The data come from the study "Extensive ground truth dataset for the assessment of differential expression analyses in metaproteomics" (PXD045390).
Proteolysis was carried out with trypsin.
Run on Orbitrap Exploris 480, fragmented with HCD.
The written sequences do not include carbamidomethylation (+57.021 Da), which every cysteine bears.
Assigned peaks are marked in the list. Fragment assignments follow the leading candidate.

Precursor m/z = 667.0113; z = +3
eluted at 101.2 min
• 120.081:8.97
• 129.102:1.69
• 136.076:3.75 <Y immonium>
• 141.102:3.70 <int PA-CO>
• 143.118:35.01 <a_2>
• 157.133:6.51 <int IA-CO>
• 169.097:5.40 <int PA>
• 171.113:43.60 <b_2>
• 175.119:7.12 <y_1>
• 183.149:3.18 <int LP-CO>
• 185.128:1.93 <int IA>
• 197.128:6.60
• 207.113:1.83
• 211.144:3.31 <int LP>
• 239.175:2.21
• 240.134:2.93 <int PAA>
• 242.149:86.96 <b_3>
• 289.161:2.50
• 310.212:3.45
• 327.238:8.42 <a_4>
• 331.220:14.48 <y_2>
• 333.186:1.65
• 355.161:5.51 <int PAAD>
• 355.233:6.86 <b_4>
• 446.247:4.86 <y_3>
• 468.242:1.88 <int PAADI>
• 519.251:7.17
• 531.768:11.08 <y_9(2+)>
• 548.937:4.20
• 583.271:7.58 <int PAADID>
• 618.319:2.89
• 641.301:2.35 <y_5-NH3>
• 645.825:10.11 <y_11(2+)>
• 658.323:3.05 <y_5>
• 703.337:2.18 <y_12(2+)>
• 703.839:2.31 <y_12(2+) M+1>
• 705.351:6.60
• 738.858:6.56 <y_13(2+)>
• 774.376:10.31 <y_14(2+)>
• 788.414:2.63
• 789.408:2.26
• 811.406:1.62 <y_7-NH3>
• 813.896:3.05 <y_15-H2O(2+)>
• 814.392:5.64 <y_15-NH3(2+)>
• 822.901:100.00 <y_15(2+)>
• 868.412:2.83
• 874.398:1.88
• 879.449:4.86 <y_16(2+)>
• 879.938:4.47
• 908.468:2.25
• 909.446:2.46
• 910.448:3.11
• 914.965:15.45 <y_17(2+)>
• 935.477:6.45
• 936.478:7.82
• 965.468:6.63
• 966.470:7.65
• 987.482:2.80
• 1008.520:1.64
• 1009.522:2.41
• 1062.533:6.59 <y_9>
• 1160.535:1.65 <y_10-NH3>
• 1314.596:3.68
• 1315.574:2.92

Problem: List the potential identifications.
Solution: GIALPAADIDAYGLPDDRR (0.99)
Probably mixed in: FLLHYNFPPYSVGETGR, 3+, precursor 666.33. Ions: y_3 333.19, y_5 519.25, y_6 618.32, y_7 705.35, y_8 868.41, b_7 935.48, y_9 965.47